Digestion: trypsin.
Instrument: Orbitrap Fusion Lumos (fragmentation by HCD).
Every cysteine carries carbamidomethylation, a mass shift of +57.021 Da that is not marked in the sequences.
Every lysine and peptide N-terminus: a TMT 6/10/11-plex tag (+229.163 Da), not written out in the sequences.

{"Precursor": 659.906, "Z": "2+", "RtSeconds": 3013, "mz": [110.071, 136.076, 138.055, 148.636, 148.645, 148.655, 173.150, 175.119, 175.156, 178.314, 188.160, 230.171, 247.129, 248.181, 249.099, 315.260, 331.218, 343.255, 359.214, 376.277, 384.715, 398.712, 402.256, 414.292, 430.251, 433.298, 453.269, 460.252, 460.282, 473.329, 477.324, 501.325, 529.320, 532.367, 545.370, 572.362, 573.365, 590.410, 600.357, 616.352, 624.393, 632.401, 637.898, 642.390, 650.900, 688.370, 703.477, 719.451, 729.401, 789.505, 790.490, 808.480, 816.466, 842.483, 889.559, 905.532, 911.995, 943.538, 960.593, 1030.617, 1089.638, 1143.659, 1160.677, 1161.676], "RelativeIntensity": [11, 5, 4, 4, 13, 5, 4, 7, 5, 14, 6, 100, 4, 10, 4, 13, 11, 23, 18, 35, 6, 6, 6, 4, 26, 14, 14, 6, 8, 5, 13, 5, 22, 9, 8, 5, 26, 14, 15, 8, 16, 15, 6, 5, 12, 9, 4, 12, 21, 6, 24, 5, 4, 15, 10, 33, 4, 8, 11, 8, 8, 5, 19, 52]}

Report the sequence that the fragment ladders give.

Since the precursor at m/z 659.906 has charge 2+, its neutral mass is 1317.797 Da.

Series: y; read from: C-terminus; start: water plus a proton (19.018):
y1 376.277: +357.259 = K(+229.16)
y2 477.324: +101.047 = T
y3 590.410: +113.086 = L/I
y4 719.451: +129.041 = E
y5 790.490: +71.039 = A
y6 889.559: +99.069 = V
y7 960.593: +71.034 = A
From the last y ion to the intact peptide (MH+): 358.21 = E with the terminal +229.16

b ions read from the N-terminal end; the starting point is a proton (1.007):
b1 359.214: +358.207 = E with the terminal +229.16
b2 430.251: +71.037 = A
b3 529.320: +99.069 = V
b4 600.357: +71.037 = A
b5 729.401: +129.044 = E
b6 842.483: +113.082 = L/I
b7 943.538: +101.055 = T
Final b -> MH+ less water: 357.26 = K(+229.16)

This spectrum was matched to EAVAELTK, which has a computed mass of 1317.791 Da. The masses do not tell L from I, so that choice is not read from the ladders.

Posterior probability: 99%
Matched peaks: intact tag (230.171) | y1 (376.277) | b2 (430.251) | y5 (790.490) | b3 (529.320) | b5 (729.401) | b1 (359.214) | b4 (600.357) | b6 (842.483) | y3 (590.410) | y2 (477.324) | precursor-H2O++ (650.900) | y4 (719.451) | y7 (960.593) | a1 (331.218) | y6 (889.559) | b7 (943.538) | a2 (402.256) | a4 (572.362) | a3 (501.325)